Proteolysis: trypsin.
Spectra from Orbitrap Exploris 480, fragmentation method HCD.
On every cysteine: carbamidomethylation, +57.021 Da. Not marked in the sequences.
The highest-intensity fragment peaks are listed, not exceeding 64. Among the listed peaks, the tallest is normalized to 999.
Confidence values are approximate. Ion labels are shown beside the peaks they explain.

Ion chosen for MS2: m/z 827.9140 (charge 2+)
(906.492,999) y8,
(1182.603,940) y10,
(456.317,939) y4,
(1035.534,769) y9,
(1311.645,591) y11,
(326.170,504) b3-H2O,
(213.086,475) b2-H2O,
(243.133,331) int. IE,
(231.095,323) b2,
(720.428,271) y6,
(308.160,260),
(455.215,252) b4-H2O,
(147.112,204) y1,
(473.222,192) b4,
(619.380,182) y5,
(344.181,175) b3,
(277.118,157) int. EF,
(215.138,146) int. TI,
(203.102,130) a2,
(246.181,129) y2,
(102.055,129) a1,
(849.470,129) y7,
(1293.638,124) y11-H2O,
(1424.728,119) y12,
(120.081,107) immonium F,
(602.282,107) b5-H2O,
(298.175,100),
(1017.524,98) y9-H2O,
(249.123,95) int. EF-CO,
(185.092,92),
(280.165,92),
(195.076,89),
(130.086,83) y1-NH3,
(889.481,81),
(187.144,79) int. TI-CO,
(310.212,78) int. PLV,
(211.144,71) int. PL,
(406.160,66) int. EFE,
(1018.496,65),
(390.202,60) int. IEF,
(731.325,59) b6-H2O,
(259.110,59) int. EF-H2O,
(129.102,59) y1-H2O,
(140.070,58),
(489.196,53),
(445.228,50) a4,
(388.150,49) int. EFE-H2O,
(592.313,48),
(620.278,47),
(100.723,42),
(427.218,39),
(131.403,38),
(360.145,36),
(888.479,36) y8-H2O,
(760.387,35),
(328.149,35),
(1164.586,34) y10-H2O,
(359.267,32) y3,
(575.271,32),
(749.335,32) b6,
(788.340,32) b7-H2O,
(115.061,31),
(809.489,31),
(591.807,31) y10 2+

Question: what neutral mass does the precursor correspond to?
In daltons, 1653.813, from (m/z − 1.00728) × 2.

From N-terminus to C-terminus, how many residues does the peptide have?
14 residues long.

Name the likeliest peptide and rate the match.
ETIEFEGETYPLVK (confidence 0.99)

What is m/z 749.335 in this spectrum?
m/z 749.335 is due to b6, that is, the first 6 residues (ETIEFE), charge 1+.

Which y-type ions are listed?
y1, y2, y3, y4, y5, y6, y7, y8, y9, y10, y11 and y12.

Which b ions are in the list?
b2, b3, b4 and b6.